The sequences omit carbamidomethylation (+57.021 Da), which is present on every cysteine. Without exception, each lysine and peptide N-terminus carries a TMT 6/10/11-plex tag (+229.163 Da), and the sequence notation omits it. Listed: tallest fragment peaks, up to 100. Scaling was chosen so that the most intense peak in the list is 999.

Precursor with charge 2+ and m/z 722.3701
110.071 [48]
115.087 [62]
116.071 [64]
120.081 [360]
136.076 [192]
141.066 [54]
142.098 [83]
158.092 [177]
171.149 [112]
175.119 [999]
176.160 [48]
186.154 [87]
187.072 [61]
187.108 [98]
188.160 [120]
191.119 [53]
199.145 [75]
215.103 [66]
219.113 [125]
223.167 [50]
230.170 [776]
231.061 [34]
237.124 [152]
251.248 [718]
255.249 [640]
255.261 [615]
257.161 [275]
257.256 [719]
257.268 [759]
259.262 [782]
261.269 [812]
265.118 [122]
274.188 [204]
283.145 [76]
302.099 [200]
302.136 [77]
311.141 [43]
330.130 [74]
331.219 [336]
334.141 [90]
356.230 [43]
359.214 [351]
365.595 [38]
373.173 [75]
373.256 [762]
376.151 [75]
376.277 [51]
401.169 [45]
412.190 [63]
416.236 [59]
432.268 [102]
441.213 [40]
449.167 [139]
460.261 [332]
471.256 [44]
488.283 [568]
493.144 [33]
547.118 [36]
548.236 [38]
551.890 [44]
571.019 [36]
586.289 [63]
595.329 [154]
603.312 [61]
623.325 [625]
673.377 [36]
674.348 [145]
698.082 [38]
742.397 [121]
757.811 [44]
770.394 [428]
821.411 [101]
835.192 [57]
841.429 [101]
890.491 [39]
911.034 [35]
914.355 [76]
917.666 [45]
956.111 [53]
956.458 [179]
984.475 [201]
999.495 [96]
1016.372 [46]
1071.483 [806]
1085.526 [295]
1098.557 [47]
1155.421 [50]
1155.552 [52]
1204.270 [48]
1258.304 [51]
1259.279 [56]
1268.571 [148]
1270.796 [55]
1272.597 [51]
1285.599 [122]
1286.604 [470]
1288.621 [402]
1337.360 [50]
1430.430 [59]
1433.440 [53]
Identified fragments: immonium F at 120.081, immonium Y at 136.076, y1-17 at 158.092, internal VV-28 at 171.149, y1 at 175.119, internal AD at 187.072, internal DV-28 at 187.108, internal FA-28 at 191.119, internal VV at 199.145, internal DV at 215.103, internal FA at 219.113, cleaved tag at 230.170, internal DD at 231.061, internal TY-28 at 237.124, y2-17 at 257.161, internal TY at 265.118, y2 at 274.188, internal YF-28 at 283.145, internal ADD at 302.099, internal YF at 311.141, internal DDV at 330.130, a1 at 331.219, internal FAD at 334.141, y3-17 at 356.230, b1 at 359.214, y3 at 373.256, internal ADDV at 401.169, internal TYF at 412.190, a2 at 432.268, internal FADD at 449.167, b2 at 460.261, y4-17 at 471.256, y4 at 488.283, y5-17 at 586.289, a3 at 595.329, y5 at 603.312, b3 at 623.325, y6 at 674.348, a4 at 742.397, b4 at 770.394, y7 at 821.411, b5 at 841.429, b6 at 956.458, y8 at 984.475, b7 at 1071.483, y9 at 1085.526
Best hit: ETYFADDVVR 99%
Calculated mass: 1442.7244 Da
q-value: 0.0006
Measured neutral mass: 1442.726 Da

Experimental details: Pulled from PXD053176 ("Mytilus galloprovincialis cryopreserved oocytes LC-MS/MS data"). Source organism: Mytilus galloprovincialis. Experimental condition: material: oocytes; multiplexed conditions: seawater control, DMSO 1.5 M, ethylene glycol 1.5 M, each cryoprotectant with flash freezing or monitored slow freezing; fraction: 2. The peptides come from proteins digested with trypsin. What were the spectra measured on? LTQ Orbitrap Elite.